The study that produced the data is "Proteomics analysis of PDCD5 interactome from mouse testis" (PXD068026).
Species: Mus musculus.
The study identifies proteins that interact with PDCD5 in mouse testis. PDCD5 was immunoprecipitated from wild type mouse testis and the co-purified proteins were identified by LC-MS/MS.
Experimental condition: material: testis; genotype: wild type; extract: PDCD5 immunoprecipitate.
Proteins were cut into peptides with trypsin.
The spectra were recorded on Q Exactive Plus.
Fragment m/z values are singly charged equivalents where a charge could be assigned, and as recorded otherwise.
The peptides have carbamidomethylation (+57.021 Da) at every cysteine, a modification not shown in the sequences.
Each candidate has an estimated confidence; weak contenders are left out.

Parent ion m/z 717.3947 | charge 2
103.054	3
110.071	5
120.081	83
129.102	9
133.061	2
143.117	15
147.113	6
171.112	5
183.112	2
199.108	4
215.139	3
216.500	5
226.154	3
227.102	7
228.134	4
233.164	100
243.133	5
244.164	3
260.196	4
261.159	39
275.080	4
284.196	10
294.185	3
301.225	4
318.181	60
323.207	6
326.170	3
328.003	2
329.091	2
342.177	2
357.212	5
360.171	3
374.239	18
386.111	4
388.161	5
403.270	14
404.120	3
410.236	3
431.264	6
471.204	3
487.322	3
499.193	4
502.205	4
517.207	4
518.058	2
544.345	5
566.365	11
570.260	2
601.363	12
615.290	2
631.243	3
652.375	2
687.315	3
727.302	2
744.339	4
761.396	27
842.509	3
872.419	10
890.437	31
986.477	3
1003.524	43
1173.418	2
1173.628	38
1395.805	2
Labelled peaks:
147.113,y1+
260.196,y2+
374.239,y3+
487.322,y4+
601.363,y6+
761.396,y7+
1003.524,y9+
1173.628,y11+
261.159,b2+
318.181,b3+
431.264,b4+
544.345,b5+
890.437,b8+
129.102,y1-H2O+
357.212,y3-NH3+
233.164,a2+
403.270,a4+
143.117,int(IG-CO)
171.112,int(IG)
215.139,int(IE-CO)
228.134,int(IN)
243.133,int(IE)
275.080,int(CGG)
284.196,int(IGI)
342.177,int(GGIN)
388.161,int(CGGI)
404.120,int(ECGG)
120.081,immonium F
Best candidate: FIGIIECGGINLK, probability 0.99
Calculated mass: 1432.7748 Da
Precursor mass error: +0.0 ppm
Share of listed intensity explained: 81%
Bond coverage: 11 of 12
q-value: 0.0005
Source protein: Phosducin-like protein 2 (Pdcl2, Q78Y63)
Location: 176-188
Organism: Mus musculus
Precursor neutral mass: 1432.775 Da
Order not fixed by the main ion series: F1-I2